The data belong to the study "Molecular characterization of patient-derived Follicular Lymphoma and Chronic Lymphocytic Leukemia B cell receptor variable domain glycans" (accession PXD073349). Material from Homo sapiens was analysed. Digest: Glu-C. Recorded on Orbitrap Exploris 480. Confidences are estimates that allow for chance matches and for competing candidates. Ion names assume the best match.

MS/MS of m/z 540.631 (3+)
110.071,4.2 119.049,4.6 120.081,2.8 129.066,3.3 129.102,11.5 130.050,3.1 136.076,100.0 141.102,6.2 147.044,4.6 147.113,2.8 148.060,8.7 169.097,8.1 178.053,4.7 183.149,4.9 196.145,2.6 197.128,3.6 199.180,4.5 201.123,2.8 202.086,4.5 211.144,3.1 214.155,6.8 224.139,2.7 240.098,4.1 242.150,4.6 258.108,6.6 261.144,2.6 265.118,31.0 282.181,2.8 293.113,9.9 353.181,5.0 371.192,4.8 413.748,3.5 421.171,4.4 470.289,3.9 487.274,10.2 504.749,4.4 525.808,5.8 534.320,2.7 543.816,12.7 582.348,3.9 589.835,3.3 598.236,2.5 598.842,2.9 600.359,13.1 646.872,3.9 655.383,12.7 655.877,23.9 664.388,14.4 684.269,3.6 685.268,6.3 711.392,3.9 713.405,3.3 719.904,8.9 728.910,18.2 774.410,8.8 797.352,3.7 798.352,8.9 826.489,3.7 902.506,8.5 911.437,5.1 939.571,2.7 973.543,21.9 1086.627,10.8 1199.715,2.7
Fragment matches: 130.050: y1-H2O, 136.076: imm Y, 148.060: y1, 214.155: QL-CO internal, 240.098: EQ-H2O internal, 242.150: QL internal, 258.108: EQ internal, 261.144: y2, 265.118: a2, 293.113: b2, 353.181: EQL-H2O internal, 371.192: EQL internal, 421.171: b3, 487.274: y8 2+, 543.816: y9 2+, 600.359: y10 2+, 655.383: y11-H2O 2+, 655.877: y11-NH3 2+, 664.388: y11 2+, 719.904: y12-H2O 2+, 728.910: y12 2+, 774.410: y6, 902.506: y7, 973.543: y8, 1086.627: y9, 1199.715: y10
Proposed sequence: YEQLIAKNRKDIE
Confidence: almost certain, 99%
Runners-up: n/a
Molecular formula: C71H118N20O23 | Explained intensity: 69% | Order taken from the database: N8-D11